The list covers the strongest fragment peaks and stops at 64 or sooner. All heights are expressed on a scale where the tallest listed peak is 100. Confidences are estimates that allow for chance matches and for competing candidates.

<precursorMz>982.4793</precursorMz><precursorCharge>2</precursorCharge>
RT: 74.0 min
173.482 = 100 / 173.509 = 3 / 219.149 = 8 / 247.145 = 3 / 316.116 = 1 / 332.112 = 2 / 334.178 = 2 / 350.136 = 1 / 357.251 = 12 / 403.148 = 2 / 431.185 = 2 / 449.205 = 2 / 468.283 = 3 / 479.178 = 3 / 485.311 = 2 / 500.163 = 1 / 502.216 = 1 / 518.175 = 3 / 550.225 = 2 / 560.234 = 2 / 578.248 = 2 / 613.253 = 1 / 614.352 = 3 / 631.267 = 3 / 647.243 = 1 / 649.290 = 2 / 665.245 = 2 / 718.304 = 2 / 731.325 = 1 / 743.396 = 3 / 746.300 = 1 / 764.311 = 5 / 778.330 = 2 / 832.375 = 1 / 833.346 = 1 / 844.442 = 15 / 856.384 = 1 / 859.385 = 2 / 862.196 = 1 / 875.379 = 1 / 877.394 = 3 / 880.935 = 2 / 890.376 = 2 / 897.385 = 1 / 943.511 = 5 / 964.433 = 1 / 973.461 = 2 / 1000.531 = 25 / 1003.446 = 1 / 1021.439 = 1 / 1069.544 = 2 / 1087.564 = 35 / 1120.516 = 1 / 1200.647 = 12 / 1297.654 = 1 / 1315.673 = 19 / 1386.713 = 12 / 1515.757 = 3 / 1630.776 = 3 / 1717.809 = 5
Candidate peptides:
1. VFSDEADLSGVTEEQPLK [99%]
Precursor error: +0.9 ppm
Cleavages seen: 14 of 17
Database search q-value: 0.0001
Measured neutral mass: 1962.944 Da
Order taken from the database: V1-F2, P16-K18
Fragment assignments: 357.251 is y3; 485.311 is y4; 614.352 is y5; 743.396 is y6; 844.442 is y7; 943.511 is y8; 1000.531 is y9; 1087.564 is y10; 1200.647 is y11; 1315.673 is y12; 1386.713 is y13; 1515.757 is y14; 1630.776 is y15; 1717.809 is y16; 247.145 is b2; 334.178 is b3; 449.205 is b4; 578.248 is b5; 649.290 is b6; 764.311 is b7; 877.394 is b8; 964.433 is b9; 1021.439 is b10; 1120.516 is b11; 468.283 is y4-NH3; 1069.544 is y10-H2O; 1297.654 is y12-H2O; 560.234 is b5-H2O; 631.267 is b6-H2O; 746.300 is b7-H2O; 859.385 is b8-H2O; 1003.446 is b10-H2O; 219.149 is a2; 316.116 is internal-DEA; 332.112 is internal-SDE; 350.136 is internal-FSD; 403.148 is internal-SDEA; 479.178 is internal-FSDE

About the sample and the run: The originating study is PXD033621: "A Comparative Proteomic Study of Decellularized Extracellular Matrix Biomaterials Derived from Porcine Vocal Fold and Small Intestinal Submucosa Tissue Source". The material is from Sus scrofa. Sample conditions: material: small intestinal submucosa; treatment: decellularized (commercial). Proteins were proteolysed with trypsin. Mass spectrometer used: Orbitrap Fusion.